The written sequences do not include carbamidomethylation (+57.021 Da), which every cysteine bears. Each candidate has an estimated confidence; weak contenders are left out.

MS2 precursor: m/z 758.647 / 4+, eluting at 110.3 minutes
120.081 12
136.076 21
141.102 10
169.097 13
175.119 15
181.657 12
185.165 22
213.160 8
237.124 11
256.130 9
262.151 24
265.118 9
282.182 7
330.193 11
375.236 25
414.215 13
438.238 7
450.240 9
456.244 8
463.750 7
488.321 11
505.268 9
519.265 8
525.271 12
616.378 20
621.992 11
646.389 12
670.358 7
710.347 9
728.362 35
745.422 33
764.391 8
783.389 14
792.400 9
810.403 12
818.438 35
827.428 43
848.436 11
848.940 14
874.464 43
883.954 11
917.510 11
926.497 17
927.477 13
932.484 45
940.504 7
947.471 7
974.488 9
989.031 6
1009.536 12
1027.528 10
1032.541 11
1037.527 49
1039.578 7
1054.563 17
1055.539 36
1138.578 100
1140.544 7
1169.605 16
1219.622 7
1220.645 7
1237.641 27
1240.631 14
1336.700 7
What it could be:
1) GATVLAHNYQLPAIQDVADHVGDSLALSR | very high, 98%
Mods: none
Molecular formula: C132H211N39O43
Monoisotopic mass: 3030.5523 Da
Matched intensity: 47%
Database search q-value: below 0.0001
Protein match: Quinolinate synthase (nadA, P9WJK1)
Position in protein: 46-74
Taxon: Mycobacterium tuberculosis
Fragment ions: Y immonium 136.076; int PA-CO 141.102; int PA 169.097; y1 175.119; y2 262.151; int LPA 282.182; y3 375.236; y12 3+ 414.215; int IQDV 456.244; b10-H2O 2+ 519.265; int PAIQD 525.271; y18 3+ 621.992; y6 646.389; y13 2+ 670.358; y15-NH3 2+ 783.389; y8 818.438; y16 2+ 848.436; y16 2+ M+1 848.940; y17 2+ 883.954; y9 917.510; b9 927.477; y18 2+ 932.484; y19 2+ 989.031; a10 1027.528; b10-H2O 1037.527; y10 1054.563; b10 1055.539; y11 1169.605; y12 1240.631; b13 1336.700
Likely co-fragmented peptide: LVPGTSLSANVVTYEEQILSR [z=3] - b2 213.160; y4 488.321; y5 616.378; y6 745.422; y7 874.464; b11 1039.578; y9 1138.578; y10 1237.641

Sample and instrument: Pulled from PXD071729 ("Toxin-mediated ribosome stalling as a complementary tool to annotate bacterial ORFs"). The specimen is from Mycobacterium tuberculosis H37Rv. Proteins were digested with trypsin. Acquisition instrument: Orbitrap Eclipse.